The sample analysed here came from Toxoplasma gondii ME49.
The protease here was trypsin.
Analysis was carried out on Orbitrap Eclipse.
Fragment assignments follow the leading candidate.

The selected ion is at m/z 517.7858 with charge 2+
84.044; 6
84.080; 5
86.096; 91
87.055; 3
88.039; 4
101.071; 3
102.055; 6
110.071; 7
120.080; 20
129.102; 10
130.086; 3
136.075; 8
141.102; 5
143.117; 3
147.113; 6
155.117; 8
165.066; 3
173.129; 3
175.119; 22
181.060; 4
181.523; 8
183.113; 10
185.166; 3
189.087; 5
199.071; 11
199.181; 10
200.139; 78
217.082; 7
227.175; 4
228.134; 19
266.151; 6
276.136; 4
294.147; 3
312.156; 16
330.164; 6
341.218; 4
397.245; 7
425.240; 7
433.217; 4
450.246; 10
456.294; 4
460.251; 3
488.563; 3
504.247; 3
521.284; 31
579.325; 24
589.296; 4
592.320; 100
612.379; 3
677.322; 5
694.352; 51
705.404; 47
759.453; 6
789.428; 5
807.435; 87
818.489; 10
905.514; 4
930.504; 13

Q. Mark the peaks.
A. 84.04: E-H2O immonium, 86.10: L/I immonium, 101.07: Q immonium, 102.06: a1, 120.08: F immonium, 175.12: y1, 189.09: a2, 199.07: b2-H2O, 199.18: LI-CO internal, 217.08: b2, 227.18: LI internal, 276.14: FQ internal, 312.16: b3-H2O, 330.16: b3, 425.24: b4-H2O, 433.22: y3-NH3, 450.25: y3, 521.28: y4, 592.32: y5, 705.40: y6, 818.49: y7, 905.51: y8

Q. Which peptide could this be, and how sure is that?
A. ESLIAAFQR
ID confidence: near certain
Other candidates: nothing close